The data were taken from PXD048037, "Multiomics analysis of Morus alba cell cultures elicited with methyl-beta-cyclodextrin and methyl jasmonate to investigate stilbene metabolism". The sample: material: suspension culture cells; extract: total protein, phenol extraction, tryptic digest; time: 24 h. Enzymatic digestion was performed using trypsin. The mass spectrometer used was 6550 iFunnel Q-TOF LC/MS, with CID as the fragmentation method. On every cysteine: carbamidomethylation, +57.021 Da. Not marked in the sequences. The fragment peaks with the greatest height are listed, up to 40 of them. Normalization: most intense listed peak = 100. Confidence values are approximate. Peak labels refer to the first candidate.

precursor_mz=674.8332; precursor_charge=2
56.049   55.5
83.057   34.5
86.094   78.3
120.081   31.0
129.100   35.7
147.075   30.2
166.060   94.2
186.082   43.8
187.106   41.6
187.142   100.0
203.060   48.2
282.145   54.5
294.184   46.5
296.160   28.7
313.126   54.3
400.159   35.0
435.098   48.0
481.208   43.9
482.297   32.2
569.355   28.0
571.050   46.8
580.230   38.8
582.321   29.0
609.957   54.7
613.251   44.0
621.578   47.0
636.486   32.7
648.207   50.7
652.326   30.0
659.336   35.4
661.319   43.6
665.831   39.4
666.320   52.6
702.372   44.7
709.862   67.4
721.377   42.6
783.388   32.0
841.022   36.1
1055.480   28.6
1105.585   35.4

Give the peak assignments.
294.18 y2; 721.38 y6; 166.06 b1; 313.13 b2; 400.16 b3; 1055.48 b9; 129.10 y1-H2O; 481.21 b4-H2O; 665.83 precursor-H2O²⁺; 666.32 precursor-NH3²⁺; 86.09 L/I immonium; 120.08 F immonium

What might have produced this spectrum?
1. (+27.99)-HFSVEGQLEFK	85%

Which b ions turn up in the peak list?
b1, b2, b3 and b9.

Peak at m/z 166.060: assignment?
The signal at m/z 166.060 is annotated b1: the first residue (H), charge 1+.

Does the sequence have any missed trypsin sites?
No missed sites.